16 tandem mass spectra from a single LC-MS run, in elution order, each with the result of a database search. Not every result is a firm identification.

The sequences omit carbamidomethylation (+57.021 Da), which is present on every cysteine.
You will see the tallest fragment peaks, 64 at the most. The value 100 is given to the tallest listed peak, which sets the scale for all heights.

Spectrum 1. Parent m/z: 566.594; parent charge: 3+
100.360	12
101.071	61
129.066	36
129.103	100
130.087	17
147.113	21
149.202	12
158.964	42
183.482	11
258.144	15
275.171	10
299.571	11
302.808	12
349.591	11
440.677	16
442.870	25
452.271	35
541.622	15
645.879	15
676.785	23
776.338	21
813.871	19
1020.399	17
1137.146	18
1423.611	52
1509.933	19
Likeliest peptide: AGQEQAEKEETLAQK with a calcium ion in place of two protons (+37.947 Da) (unlocalised) (weak)
Peak identities: 101.071 (a2+) | 129.066 (b2+) | 129.103 (y1-H2O+) | 130.087 (y1-NH3+) | 147.113 (y1+) | 258.144 (y2-NH3+) | 275.171 (y2+) | 440.677 (b8++) | 676.785 (b12++) | 776.338 (b14++) | 813.871 (y14++) | 1423.611 (b13+)

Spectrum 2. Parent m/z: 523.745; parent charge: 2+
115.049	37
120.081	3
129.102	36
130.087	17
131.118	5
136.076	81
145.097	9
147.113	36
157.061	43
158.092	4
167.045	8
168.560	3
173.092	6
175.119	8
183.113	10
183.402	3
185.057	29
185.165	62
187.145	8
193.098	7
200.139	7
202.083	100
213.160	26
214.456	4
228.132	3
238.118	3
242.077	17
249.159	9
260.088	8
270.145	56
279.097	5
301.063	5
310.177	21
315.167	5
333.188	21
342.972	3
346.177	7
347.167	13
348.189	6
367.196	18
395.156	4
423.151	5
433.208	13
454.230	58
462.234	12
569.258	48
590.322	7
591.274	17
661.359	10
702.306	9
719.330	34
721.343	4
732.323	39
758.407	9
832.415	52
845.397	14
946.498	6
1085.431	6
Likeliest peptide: SNLYDSGYK (very strong)
Peak identities: 129.102 (y1-H2O+) | 130.087 (y1-NH3+) | 136.076 (immonium Y) | 147.113 (y1+) | 185.057 (b2-NH3+) | 202.083 (b2+) | 242.077 (DSG-H2O internal) | 260.088 (DSG internal) | 279.097 (YD internal) | 310.177 (y2+) | 315.167 (b3+) | 367.196 (y3+) | 423.151 (YDSG internal) | 454.230 (y4+) | 569.258 (y5+) | 732.323 (y6+) | 845.397 (y7+)

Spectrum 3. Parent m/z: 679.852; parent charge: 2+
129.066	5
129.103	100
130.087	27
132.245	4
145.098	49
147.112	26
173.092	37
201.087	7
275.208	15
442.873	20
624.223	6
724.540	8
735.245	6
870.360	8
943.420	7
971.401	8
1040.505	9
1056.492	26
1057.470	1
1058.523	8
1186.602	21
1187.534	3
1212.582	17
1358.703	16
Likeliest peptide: TAAENDFVTLKK, carrying a sodium ion in place of a proton (+21.982 Da) at an undetermined site (strong)
Peak identities: 129.103 (y1-H2O+) | 130.087 (y1-NH3+) | 145.098 (a2+) | 147.112 (y1+) | 173.092 (b2+) | 275.208 (y2+) | 624.223 (b6+) | 870.360 (b8+) | 971.401 (b9+) | 1186.602 (y10+) | 1212.582 (b11+)

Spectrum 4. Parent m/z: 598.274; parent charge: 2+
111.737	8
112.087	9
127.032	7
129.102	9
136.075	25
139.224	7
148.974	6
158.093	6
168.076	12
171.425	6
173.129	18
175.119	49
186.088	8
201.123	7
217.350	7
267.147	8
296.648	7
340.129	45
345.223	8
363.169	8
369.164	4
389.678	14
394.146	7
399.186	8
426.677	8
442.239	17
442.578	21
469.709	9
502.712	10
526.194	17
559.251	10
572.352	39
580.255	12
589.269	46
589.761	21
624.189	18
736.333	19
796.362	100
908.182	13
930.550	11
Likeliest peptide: QGVDADINGLR with a calcium ion in place of two protons (+37.947 Da) (unlocalised) (strong)
Peak identities: 112.087 (immonium R-NH3) | 158.093 (a2+) | 168.076 (b2-H2O+) | 175.119 (y1+) | 186.088 (b2+) | 267.147 (b3-H2O+) | 345.223 (y3+) | 363.169 (y6++) | 389.678 (y7-H2O++) | 442.239 (y4-NH3+) | 572.352 (y5+) | 589.269 (parent-H2O++) | 589.761 (parent-NH3++) | 624.189 (b6+) | 796.362 (y7+)

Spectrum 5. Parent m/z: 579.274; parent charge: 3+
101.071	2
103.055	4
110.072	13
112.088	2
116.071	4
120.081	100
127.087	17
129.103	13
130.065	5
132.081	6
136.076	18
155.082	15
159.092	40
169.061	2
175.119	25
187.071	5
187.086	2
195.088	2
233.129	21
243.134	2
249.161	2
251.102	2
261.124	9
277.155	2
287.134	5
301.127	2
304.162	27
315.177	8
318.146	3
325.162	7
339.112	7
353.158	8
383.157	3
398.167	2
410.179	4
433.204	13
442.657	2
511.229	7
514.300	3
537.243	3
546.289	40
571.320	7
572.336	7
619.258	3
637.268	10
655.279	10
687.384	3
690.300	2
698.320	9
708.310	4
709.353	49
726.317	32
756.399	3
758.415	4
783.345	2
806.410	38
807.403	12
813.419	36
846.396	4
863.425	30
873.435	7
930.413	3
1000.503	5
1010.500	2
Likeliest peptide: TGGHGTSGAFGPYLEER (very strong)
Peak identities: 110.072 (immonium H) | 112.088 (immonium R-NH3) | 120.081 (immonium F) | 127.087 (GP-CO internal) | 136.076 (immonium Y) | 155.082 (GP internal) | 175.119 (y1+) | 195.088 (GH internal) | 233.129 (PY-CO internal) | 243.134 (LE internal) | 249.161 (YL-CO internal) | 261.124 (PY internal) | 277.155 (YL internal) | 287.134 (y2-NH3+) | 304.162 (y2+) | 318.146 (GPY internal) | 325.162 (a4+) | 353.158 (b4+) | 410.179 (b5+) | 433.204 (y3+) | 511.229 (b6+) | 546.289 (y4+) | 637.268 (b8-H2O+) | 655.279 (b8+) | 698.320 (a9+) | 708.310 (b9-H2O+) | 709.353 (y5+) | 726.317 (b9+) | 806.410 (y6+) | 846.396 (y7-NH3+) | 863.425 (y7+) | 930.413 (b11+) | 1010.500 (y8+)

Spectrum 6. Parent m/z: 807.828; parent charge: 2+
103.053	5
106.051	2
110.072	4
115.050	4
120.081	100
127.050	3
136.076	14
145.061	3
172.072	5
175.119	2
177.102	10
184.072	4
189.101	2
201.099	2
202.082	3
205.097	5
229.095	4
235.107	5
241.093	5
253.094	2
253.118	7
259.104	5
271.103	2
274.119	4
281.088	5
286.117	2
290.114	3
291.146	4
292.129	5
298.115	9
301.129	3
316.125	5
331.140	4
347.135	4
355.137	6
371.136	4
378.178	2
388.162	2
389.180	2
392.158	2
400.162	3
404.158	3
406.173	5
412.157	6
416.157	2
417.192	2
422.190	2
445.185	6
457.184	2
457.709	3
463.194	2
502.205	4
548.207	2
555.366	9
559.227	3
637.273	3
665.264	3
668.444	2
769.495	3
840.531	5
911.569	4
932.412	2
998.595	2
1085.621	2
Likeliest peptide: GGGGSFGYSYGGGSGGGFS (strong)
Peak identities: 106.051 (y1+) | 115.050 (b2+) | 120.081 (immonium F) | 127.050 (GS-H2O internal) | 136.076 (immonium Y) | 145.061 (GS internal) | 172.072 (b3+) | 177.102 (FG-CO internal) | 184.072 (GGS-H2O internal) | 201.099 (a4+) | 202.082 (GGS internal) | 205.097 (FG internal) | 229.095 (b4+) | 235.107 (y2-H2O+) | 253.118 (y2+) | 259.104 (GGGS internal) | 292.129 (y3-H2O+) | 298.115 (b5-H2O+) | 316.125 (b5+) | 406.173 (y5-H2O+) | 445.185 (b6-H2O+) | 463.194 (b6+) | 502.205 (b7-H2O+) | 665.264 (b8-H2O+)

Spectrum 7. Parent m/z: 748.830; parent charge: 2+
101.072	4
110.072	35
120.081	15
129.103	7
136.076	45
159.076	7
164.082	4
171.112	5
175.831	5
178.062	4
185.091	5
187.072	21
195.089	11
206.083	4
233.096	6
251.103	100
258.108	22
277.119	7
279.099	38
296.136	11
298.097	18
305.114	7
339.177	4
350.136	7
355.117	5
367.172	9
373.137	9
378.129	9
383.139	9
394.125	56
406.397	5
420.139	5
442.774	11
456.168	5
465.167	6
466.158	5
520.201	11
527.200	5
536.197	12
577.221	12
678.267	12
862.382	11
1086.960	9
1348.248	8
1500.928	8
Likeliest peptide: DYDAAVIATGHCGF (very strong)
Peak identities: 110.072 (immonium H) | 120.081 (immonium F) | 136.076 (immonium Y) | 159.076 (TG internal) | 171.112 (AV internal) | 187.072 (DA internal) | 195.089 (GH internal) | 251.103 (a2+) | 258.108 (DAA internal) | 279.099 (b2+) | 296.136 (TGH internal) | 298.097 (HC internal) | 350.136 (YDA internal) | 355.117 (GHC internal) | 367.172 (ATGH internal) | 383.139 (y3+) | 394.125 (b3+) | 456.168 (TGHC internal) | 465.167 (b4+) | 520.201 (y4+) | 536.197 (b5+) | 577.221 (y5+) | 678.267 (y6+) | 862.382 (y8+)

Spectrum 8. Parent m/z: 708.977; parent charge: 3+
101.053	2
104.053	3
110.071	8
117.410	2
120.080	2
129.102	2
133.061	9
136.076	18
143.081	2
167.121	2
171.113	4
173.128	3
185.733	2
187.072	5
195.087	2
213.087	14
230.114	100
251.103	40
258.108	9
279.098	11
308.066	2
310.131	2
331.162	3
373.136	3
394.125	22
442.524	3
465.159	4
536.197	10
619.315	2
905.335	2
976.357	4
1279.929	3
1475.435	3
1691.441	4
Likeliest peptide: DYDAAVIATGHCGFGMGATPN (strong)
Peak identities: 104.053 (immonium M) | 110.071 (immonium H) | 120.080 (immonium F) | 133.061 (y1+) | 136.076 (immonium Y) | 143.081 (AA internal) | 171.113 (AV internal) | 187.072 (DA internal) | 195.087 (GH internal) | 213.087 (y2-NH3+) | 230.114 (y2+) | 251.103 (a2+) | 258.108 (DAA internal) | 279.098 (b2+) | 331.162 (y3+) | 394.125 (b3+) | 465.159 (b4+) | 536.197 (b5+)

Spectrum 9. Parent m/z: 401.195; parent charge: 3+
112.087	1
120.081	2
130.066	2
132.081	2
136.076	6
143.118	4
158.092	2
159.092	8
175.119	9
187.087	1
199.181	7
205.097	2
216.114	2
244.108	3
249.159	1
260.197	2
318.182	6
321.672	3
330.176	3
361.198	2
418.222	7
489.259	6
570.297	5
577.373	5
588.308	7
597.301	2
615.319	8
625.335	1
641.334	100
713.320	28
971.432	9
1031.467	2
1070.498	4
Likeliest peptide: AVYLLDAGWR, carrying a calcium ion in place of two protons (+37.947 Da) at an undetermined site (strong)
Peak identities: 112.087 (immonium R-NH3) | 136.076 (immonium Y) | 143.118 (a2+) | 158.092 (y1-NH3+) | 159.092 (immonium W) | 175.119 (y1+) | 361.198 (y2+) | 418.222 (y3+) | 489.259 (y4+) | 713.320 (b6+) | 1031.467 (y8+)

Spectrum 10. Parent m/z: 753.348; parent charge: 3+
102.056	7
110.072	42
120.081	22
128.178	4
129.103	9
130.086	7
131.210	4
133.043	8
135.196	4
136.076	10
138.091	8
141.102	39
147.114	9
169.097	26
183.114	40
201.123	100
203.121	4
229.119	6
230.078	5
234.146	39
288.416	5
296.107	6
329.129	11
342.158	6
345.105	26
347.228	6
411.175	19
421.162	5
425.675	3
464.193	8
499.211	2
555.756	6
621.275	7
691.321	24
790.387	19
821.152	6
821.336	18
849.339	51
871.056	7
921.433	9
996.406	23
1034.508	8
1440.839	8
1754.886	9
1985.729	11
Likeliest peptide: EVPACYYGHFLMVN(deam)NDISK (weak); or EVPACYYGHFLMVNN(deam)DISK (weak)
Peak identities (best match): 102.056 (a1+) | 110.072 (immonium H) | 120.081 (immonium F) | 129.103 (y1-H2O+) | 130.086 (y1-NH3+) | 133.043 (immonium C(cam)) | 136.076 (immonium Y) | 141.102 (PA-CO internal) | 147.114 (y1+) | 169.097 (PA internal) | 201.123 (a2+) | 229.119 (b2+) | 230.078 (N(deam)N internal) | 234.146 (y2+) | 329.129 (PAC internal) | 342.158 (GHF internal) | 345.105 (N(deam)ND internal) | 347.228 (y3+) | 691.321 (y6+) | 790.387 (y7+) | 921.433 (y8+) | 1034.508 (y9+)

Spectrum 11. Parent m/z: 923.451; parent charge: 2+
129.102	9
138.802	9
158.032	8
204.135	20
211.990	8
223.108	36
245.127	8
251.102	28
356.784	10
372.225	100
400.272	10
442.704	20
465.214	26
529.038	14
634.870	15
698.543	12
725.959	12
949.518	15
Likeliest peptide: SYVCSADIPFYGIPAGK with an M+1 precursor (strong)
Peak identities: 129.102 (y1-H2O+) | 204.135 (y2+) | 223.108 (a2+) | 245.127 (PF internal) | 251.102 (b2+) | 372.225 (y4+) | 465.214 (PFYG internal) | 949.518 (y9+)

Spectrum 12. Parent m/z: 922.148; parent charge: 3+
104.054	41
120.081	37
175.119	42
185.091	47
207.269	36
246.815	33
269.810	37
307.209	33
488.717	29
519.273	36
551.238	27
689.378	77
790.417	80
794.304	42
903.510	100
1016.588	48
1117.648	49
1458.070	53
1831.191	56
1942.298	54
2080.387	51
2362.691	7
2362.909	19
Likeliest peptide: KPVVSIMNSCETGAATTIITGLGVGMR with an M+1 precursor (strong)
Peak identities: 104.054 (immonium M) | 175.119 (y1+) | 307.209 (b3-H2O+) | 519.273 (y5+) | 689.378 (y7+) | 790.417 (y8+) | 903.510 (y9+) | 1016.588 (y10+) | 1117.648 (y11+)

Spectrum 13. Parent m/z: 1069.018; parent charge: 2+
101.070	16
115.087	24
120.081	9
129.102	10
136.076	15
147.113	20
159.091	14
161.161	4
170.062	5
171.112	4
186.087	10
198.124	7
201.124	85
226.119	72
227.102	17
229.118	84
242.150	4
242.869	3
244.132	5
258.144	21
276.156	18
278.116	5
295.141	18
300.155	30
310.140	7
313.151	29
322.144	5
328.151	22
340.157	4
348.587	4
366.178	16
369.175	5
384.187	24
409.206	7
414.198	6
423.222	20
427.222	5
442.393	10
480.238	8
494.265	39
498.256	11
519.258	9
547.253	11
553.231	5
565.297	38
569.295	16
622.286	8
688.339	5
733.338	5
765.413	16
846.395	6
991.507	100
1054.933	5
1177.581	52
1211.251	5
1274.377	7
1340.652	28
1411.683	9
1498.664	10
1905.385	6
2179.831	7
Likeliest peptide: DLANPQSAYWPETVAAFEK (very strong)
Peak identities: 101.070 (immonium Q) | 120.081 (immonium F) | 129.102 (y1-H2O+) | 136.076 (immonium Y) | 147.113 (y1+) | 159.091 (immonium W) | 171.112 (VA internal) | 186.087 (AN internal) | 198.124 (PQ-CO internal) | 201.124 (a2+) | 226.119 (PQ internal) | 227.102 (PE internal) | 229.118 (b2+) | 242.150 (VAA internal) | 258.144 (y2-H2O+) | 276.156 (y2+) | 295.141 (PQS-H2O internal) | 300.155 (b3+) | 310.140 (PET-H2O internal) | 313.151 (PQS internal) | 328.151 (PET internal) | 384.187 (PQSA internal) | 414.198 (b4+) | 423.222 (y3+) | 494.265 (y4+) | 498.256 (PETVA internal) | 547.253 (PQSAY internal) | 565.297 (y5+) | 569.295 (PETVAA internal) | 622.286 (b6-NH3+) | 765.413 (y7+) | 991.507 (y9+) | 1177.581 (y10+) | 1340.652 (y11+) | 1411.683 (y12+)

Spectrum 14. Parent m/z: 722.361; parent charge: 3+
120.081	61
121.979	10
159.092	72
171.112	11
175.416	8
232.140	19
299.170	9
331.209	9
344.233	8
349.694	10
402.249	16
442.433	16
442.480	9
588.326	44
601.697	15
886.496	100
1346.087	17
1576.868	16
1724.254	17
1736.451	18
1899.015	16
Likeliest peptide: TDWSGNTAFNAIGLQWAVGR with an M+1 precursor (strong)
Peak identities: 120.081 (immonium F) | 159.092 (immonium W) | 171.112 (IG internal) | 232.140 (y2+) | 299.170 (NAI internal) | 331.209 (y3+) | 402.249 (y4+) | 588.326 (y5+) | 886.496 (y8+)

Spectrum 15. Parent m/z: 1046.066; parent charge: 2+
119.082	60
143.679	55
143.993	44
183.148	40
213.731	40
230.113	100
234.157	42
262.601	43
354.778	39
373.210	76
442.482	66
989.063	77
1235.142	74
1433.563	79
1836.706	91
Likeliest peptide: TQQTDISGGVFFPILLPEK with an M+1 precursor (very weak)
Peak identities: 230.113 (b2+) | 373.210 (y3+)

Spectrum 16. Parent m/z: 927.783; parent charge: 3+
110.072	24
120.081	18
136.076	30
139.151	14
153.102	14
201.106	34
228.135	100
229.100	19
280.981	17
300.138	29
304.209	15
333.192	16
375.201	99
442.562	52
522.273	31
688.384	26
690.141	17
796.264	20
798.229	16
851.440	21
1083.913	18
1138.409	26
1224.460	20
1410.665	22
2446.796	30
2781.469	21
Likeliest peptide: INFLFMSGSDVAAPMANYYIQNWK with an M+1 precursor (weak)
Peak identities: 120.081 (immonium F) | 136.076 (immonium Y) | 201.106 (PM-CO internal) | 228.135 (b2+) | 229.100 (PM internal) | 300.138 (APM internal) | 333.192 (y2+) | 375.201 (b3+) | 522.273 (NFLF internal) | 688.384 (y5+) | 851.440 (y6+) | 1410.665 (y11-NH3+)

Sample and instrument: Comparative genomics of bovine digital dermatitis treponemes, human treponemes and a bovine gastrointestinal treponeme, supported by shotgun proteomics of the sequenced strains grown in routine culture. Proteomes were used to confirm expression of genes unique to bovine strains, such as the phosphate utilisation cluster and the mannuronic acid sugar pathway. Experimental condition: material: cell pellet. The proteins underwent trypsin digestion. What were the spectra measured on? Q Exactive.